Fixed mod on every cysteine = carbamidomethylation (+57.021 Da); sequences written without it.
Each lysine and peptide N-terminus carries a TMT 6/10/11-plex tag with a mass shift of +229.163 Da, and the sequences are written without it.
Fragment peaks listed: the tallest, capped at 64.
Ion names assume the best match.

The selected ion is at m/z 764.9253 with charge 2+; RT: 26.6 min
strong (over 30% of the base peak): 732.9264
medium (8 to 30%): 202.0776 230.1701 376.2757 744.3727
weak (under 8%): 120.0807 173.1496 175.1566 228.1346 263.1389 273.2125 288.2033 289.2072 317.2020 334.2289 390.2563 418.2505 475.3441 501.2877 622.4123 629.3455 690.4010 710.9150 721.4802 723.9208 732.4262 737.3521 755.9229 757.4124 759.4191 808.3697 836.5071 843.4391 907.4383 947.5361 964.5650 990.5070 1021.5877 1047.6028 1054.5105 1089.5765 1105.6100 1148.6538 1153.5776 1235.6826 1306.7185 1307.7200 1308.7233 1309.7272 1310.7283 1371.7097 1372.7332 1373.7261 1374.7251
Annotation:
- y1, 376.2757
- y2, 475.3441
- y3, 622.4123
- y4, 721.4802
- y5, 836.5071
- y6, 964.5650
- b1, 317.2020
- b2, 418.2505
- b5, 808.3697
- b6, 907.4383
- b7, 1054.5105
- b8, 1153.5776
- y6-17, 947.5361
- y7-64, 1047.6028
- y8-64, 1148.6538
- b3-64, 501.2877
- b4-64, 629.3455
- b5-64, 744.3727
- b6-64, 843.4391
- b7-64, 990.5070
- b8-64, 1089.5765
- a1, 289.2072
- a2, 390.2563
- precursor-64(2+), 732.9264
- precursor-18(2+), 755.9229
- Imm-F, 120.0807
- intact tag, 230.1701
Peptide: STM[Oxidation]QDVFVK
Conf.: 99%
Formula: C62[13C]8H115N13[15N]2O20S
Theoretical neutral mass: 1527.8373 Da
Cleavages seen: 8 of 8
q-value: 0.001
Precursor neutral mass: 1527.836 Da

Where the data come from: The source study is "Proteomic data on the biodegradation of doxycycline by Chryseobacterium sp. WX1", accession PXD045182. The origin of the sample is Chryseobacterium sp. P567. Conditions of this sample: strain: WX1; material: cells; time: 24 h; medium: doxycycline degradation medium. Digestion was done with trypsin. Instrument used: Orbitrap Exploris 480. Fragmentation used: HCD.